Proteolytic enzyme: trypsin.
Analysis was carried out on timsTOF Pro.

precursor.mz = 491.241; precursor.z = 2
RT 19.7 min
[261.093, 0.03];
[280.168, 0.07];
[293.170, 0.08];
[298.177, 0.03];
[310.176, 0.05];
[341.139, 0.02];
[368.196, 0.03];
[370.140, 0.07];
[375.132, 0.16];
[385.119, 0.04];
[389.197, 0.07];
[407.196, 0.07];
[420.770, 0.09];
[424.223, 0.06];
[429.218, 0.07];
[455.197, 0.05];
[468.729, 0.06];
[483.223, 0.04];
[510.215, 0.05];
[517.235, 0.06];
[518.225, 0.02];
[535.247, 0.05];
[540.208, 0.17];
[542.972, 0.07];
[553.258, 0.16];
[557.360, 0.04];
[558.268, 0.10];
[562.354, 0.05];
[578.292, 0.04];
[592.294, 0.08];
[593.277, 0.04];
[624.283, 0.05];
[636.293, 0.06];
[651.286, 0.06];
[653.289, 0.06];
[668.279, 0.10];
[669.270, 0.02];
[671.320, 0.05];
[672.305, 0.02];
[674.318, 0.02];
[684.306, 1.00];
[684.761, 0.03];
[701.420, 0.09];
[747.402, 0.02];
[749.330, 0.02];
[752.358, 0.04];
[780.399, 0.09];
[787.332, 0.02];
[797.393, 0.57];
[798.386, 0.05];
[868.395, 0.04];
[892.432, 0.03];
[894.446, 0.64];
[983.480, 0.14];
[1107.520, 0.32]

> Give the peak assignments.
{"310.176": "y(2) +YK", "424.223": "y(3) +N", "553.258": "y(4) +E", "684.306": "y(5) +M", "797.393": "y(6) +I", "894.446": "y(7) +P", "298.177": "b(3) +SPI", "429.218": "b(4) +M", "558.268": "b(5) +E", "672.305": "b(6) +N", "407.196": "y(3)-NH3", "535.247": "y(4)-H2O", "280.168": "b(3)-H2O", "261.093": "int(ME)", "375.132": "int(MEN)"}

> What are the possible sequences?
* SPIMENYK, probability 0.99